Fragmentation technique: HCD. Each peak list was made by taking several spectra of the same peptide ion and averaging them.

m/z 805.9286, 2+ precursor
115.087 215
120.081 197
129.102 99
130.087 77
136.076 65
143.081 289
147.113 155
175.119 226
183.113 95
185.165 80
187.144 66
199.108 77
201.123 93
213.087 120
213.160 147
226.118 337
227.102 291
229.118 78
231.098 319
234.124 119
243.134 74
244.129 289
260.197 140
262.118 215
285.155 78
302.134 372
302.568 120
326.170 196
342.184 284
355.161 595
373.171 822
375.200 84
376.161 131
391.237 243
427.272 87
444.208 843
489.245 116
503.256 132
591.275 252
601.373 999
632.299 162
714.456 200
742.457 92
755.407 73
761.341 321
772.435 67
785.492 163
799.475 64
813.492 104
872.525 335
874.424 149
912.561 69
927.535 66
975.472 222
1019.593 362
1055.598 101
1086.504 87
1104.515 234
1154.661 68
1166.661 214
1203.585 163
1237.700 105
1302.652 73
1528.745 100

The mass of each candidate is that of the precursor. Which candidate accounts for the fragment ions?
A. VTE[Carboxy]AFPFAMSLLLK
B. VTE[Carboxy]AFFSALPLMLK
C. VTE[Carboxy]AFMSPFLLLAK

Answer: B, VTE[Carboxy]AFFSALPLMLK.

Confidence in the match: confident, 99%
Fragment annotation: 147.113 y1+, 260.197 y2+, 391.237 y3+, 601.373 y5+, 714.456 y6+, 785.492 y7+, 872.525 y8+, 1019.593 y9+, 1166.661 y10+, 1237.700 y11+, 201.123 b2+, 129.102 y1-H2O+, 130.087 y1-NH3+, 183.113 b2-H2O+, 342.184 int. PLM, 120.081 Imm-F